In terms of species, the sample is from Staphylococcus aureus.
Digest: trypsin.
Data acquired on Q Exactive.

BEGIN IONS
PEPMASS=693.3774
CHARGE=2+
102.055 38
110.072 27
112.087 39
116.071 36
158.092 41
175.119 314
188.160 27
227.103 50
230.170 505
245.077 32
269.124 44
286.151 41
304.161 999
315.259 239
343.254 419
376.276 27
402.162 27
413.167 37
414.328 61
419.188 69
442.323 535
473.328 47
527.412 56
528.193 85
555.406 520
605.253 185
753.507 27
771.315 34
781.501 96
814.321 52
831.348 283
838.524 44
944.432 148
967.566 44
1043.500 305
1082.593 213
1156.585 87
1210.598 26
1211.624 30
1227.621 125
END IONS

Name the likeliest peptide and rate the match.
{"[+229.1629]-IVLPEGEDER": "99%"}

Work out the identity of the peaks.
  102.055 imm(E)
  112.087 imm(R-NH3)
  158.092 y1-NH3
  175.119 y1
  227.103 internal-PE
  230.170 intact tag
  245.077 internal-ED
  286.151 y2-H2O
  304.161 y2
  315.259 a1
  343.254 b1
  402.162 y3-NH3
  413.167 internal-PEGE
  414.328 a2
  419.188 y3
  442.323 b2
  527.412 a3
  528.193 internal-PEGED
  555.406 b3
  605.253 y5
  753.507 a5
  781.501 b5
  814.321 y7-NH3
  831.348 y7
  838.524 b6
  944.432 y8
  967.566 b7
  1043.500 y9
  1082.593 b8

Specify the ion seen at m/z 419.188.
m/z 419.188 is y3: the last 3 residues (DER), charge 1+.

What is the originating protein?
Phosphate acetyltransferase (pta, P65862), residues 19 to 28.